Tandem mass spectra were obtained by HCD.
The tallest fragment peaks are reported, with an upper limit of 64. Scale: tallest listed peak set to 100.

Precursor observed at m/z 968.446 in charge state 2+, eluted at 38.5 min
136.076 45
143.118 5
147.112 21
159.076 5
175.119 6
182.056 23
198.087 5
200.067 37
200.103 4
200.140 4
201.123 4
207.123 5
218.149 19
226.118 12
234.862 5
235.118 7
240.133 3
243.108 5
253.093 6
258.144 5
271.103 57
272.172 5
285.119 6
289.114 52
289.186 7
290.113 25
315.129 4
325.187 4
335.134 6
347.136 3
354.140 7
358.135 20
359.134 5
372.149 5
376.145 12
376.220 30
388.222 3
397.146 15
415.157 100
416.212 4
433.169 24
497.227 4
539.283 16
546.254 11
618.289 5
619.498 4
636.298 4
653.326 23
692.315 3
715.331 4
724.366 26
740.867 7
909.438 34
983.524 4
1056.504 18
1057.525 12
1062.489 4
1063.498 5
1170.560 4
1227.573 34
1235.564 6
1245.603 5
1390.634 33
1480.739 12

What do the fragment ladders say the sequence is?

Precursor m/z = 968.446, charge = 2+, neutral mass = 1934.877 Da.

The y ions, taken from the C-terminus, build up from water plus a proton (19.018):
y1 147.112: +128.094 = K
y2 218.149: +71.037 = A
y3 289.186: +71.037 = A
y4 376.220: +87.034 = S
y5 539.283: +163.063 = Y
y6 653.326: +114.043 = N
y7 724.366: +71.040 = A
y9 909.438: +185.072 = a gap that fits A + N, or G + Q (order open)
y10 1056.504: +147.066 = F
y11 1170.560: +114.056 = N
y12 1227.573: +57.013 = G
y13 1390.634: +163.061 = Y
Remaining mass between the last y ion and MH+: 545.25 = an unresolved gap

b fragments, read from the N-terminus, starting with one proton (1.007):
b(n) 289.114: +288.107 = a gap that fits C(+57.02) + K, or C(+57.02) + Q (order open)
b(n) 376.145: +87.031 = S
b(n) 433.169: +57.024 = G
b(n) 546.254: +113.085 = L/I

These singly charged ions give only part of the sequence: <288.107>SGLYGNF<185.072>ANYSAAK. I and L are not distinguished.

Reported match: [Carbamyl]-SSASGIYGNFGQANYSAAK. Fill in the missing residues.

[Carbamyl]-SSA accounts for the 288.107 gap (calc. 288.107).
GQ accounts for the 185.072 gap (calc. 185.080).
Total: 1934.876 Da calculated, 1934.877 Da from the precursor.

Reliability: 99%
Peak labels: imm(Y) (136.076) | y1 (147.112) | internal SA (159.076) | b2-H2O (200.067) | internal QA (200.103) | y2-H2O (200.140) | y2-NH3 (201.123) | y2 (218.149) | internal SGI-H2O (240.133) | internal SGI (258.144) | b3-H2O (271.103) | b3 (289.114) | y3 (289.186) | internal YGN (335.134) | b4-H2O (358.135) | b4 (376.145) | y4 (376.220) | b5-H2O (415.157) | b5 (433.169) | y5 (539.283) | b6 (546.254) | y6-NH3 (636.298) | y6 (653.326) | y7 (724.366) | y9 (909.438) | y10 (1056.504) | y11 (1170.560) | y12 (1227.573) | y13 (1390.634)